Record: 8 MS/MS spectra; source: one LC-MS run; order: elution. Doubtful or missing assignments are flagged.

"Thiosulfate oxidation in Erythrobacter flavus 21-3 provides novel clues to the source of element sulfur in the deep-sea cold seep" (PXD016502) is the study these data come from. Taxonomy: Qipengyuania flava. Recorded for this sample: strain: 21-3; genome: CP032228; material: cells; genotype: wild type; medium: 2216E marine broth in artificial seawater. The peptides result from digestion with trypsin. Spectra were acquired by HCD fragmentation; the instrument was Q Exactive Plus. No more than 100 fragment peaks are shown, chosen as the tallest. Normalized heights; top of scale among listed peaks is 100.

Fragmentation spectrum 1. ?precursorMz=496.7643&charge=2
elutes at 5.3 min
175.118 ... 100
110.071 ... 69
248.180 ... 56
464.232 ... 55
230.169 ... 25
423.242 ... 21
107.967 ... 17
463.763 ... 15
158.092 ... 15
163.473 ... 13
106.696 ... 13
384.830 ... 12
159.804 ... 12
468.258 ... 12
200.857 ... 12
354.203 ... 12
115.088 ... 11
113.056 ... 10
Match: unassigned

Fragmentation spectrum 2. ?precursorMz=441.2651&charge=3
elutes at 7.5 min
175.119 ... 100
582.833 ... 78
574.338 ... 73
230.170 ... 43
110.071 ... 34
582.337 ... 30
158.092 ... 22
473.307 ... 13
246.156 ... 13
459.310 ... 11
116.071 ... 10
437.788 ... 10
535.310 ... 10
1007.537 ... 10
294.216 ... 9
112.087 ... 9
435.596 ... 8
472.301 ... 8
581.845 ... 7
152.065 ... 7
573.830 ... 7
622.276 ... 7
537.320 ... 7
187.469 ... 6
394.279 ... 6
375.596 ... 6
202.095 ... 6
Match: (tmt)-K(tmt)ISSASDR
Estimated confidence: 0.90
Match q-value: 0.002
Protein: Ribonuclease E (rne, A0A5P6NCT3)
Residues whose order the peaks leave open: S6-D7
Ion assignments:
112.087 R-NH3 immonium
158.092 y1-NH3
175.119 y1
230.170 cleaved tag
294.216 b1++
394.279 b3++
435.596 prec-NH3+++
437.788 b4++
473.307 b5++
574.338 b7++
622.276 y6

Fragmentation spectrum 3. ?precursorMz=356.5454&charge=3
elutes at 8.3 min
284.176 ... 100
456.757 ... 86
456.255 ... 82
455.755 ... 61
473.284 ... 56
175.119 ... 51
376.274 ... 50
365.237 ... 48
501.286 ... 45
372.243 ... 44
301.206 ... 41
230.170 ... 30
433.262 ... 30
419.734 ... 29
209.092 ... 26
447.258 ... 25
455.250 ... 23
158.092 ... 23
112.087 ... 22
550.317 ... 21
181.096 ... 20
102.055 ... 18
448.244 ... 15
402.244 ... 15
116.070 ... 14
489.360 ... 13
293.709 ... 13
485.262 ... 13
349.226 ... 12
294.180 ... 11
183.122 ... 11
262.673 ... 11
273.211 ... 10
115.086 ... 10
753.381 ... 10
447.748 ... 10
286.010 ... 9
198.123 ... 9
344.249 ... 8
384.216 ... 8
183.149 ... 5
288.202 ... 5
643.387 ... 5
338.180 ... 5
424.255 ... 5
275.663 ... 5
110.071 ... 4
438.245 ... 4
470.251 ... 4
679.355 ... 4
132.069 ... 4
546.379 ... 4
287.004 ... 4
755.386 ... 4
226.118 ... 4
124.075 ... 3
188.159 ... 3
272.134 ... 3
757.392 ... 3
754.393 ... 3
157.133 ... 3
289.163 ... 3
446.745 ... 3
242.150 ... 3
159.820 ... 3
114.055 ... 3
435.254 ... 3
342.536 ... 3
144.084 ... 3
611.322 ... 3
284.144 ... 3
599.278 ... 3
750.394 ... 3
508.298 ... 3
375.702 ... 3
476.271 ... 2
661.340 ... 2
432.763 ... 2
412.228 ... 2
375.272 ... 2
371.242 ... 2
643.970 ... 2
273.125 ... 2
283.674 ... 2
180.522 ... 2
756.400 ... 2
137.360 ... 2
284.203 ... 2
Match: no peptide assigned

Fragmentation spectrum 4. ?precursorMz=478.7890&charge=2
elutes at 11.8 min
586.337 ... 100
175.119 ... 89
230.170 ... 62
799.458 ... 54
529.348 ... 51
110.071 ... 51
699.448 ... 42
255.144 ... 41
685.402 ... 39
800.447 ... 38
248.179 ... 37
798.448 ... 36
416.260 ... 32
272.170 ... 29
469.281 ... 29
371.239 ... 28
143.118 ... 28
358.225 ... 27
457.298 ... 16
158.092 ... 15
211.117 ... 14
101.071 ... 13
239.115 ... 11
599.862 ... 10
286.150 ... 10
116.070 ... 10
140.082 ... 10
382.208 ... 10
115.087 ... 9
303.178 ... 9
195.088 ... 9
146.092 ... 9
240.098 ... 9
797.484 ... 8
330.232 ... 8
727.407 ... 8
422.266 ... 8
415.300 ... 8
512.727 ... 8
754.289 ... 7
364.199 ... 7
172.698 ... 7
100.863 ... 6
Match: unidentified

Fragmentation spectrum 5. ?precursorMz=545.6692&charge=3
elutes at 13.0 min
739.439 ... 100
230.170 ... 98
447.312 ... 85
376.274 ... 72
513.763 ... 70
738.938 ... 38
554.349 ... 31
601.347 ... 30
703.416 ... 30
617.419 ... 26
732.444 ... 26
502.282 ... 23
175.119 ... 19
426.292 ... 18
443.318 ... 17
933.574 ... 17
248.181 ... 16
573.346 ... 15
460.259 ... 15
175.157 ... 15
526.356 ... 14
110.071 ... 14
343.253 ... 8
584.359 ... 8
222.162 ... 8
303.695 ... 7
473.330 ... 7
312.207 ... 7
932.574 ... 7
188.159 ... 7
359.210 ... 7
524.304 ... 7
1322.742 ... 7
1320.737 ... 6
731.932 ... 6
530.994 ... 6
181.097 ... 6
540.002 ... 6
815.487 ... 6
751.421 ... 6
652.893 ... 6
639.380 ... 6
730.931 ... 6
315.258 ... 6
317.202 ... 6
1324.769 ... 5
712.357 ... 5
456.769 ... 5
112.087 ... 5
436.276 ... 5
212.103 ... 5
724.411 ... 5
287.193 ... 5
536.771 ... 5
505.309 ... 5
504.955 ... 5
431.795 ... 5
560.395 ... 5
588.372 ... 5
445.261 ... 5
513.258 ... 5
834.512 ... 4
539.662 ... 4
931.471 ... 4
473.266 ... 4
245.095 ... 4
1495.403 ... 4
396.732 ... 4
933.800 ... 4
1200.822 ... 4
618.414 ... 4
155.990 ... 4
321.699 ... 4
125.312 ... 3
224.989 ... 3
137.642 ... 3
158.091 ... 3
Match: (tmt)-TELAEK(tmt)EK(tmt)
Estimated confidence: 0.90
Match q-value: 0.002
Residues whose order the peaks leave open: A4-E5, K6-E7
Ion assignments:
230.170 cleaved tag
376.274 y1
431.795 y3++
460.259 b2
539.662 prec-H2O+++
573.346 b3
588.372 y6++
652.893 y7++

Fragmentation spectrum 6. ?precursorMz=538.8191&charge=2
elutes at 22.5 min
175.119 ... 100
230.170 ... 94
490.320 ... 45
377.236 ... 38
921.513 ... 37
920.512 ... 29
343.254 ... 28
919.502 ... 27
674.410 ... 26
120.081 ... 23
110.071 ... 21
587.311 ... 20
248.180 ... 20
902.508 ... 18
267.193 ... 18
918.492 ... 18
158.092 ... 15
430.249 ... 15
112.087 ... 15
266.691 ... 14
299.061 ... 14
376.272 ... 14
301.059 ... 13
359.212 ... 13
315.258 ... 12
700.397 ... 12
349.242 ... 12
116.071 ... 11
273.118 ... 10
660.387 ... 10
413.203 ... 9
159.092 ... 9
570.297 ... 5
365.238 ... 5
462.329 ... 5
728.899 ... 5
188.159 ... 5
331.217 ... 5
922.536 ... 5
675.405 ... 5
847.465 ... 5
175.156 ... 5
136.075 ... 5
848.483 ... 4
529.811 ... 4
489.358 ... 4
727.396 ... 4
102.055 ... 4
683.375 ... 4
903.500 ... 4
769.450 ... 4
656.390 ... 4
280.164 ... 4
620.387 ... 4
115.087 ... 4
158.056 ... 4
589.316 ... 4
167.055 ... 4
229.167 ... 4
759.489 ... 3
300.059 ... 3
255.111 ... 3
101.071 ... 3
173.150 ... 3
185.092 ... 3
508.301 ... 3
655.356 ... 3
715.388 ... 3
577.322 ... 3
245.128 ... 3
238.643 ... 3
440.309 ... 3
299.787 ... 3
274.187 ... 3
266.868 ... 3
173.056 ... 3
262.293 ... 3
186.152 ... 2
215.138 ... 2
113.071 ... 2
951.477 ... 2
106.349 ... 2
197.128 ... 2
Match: (tmt)-FLPSIDR
Estimated confidence: 0.45
Ion assignments:
112.087 R-NH3 immonium
120.081 F immonium
158.092 y1-NH3
175.119 y1
230.170 cleaved tag
273.118 y2-NH3
349.242 a1
377.236 b1
413.203 internal PSID
462.329 a2
490.320 b2
529.811 prec-H2O++
587.311 y5
656.390 b4-H2O
674.410 b4
683.375 y6-NH3
700.397 y6
902.508 b6

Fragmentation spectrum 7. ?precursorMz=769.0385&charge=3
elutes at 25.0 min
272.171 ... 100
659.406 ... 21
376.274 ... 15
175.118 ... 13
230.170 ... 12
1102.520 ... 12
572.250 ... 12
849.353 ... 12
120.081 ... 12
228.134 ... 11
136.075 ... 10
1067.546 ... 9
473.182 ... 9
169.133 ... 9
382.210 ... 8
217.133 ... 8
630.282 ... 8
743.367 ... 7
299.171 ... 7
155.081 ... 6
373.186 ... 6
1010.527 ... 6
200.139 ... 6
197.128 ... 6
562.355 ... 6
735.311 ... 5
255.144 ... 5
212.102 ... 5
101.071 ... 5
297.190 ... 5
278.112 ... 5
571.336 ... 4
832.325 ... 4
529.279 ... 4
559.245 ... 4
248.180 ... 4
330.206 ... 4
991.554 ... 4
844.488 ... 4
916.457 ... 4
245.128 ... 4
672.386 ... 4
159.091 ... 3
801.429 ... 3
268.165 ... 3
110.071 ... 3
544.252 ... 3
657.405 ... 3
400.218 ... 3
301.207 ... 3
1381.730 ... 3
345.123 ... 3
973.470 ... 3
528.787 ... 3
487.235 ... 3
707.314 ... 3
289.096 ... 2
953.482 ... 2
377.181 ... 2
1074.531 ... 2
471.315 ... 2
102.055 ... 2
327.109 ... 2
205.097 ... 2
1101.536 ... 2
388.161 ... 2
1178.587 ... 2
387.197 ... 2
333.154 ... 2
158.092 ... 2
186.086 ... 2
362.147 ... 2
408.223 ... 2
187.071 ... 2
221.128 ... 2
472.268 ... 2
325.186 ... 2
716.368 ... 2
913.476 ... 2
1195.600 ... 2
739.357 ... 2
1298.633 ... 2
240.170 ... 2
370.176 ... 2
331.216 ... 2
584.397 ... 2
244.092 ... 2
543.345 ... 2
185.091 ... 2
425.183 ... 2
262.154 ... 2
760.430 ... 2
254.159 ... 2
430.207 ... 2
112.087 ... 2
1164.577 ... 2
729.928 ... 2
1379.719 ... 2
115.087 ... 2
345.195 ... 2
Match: unidentified

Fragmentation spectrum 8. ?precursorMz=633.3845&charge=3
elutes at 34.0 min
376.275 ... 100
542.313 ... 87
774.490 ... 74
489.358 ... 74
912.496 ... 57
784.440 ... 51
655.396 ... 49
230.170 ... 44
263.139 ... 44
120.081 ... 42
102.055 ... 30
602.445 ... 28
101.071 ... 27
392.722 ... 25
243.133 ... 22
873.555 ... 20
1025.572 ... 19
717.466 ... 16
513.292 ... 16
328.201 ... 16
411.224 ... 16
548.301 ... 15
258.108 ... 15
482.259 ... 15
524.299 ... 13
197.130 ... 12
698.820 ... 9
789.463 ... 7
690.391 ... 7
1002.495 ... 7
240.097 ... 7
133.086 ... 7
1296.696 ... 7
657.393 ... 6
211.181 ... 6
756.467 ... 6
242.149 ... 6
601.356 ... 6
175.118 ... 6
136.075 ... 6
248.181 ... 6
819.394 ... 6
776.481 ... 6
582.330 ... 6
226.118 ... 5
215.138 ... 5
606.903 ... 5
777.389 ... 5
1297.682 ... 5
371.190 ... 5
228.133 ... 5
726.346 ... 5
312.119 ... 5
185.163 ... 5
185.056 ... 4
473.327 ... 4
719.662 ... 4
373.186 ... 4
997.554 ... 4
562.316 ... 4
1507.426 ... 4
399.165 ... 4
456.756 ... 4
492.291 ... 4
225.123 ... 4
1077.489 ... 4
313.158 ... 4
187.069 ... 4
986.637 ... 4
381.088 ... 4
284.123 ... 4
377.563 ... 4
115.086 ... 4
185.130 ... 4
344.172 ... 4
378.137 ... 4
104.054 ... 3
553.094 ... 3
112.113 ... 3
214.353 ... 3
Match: none found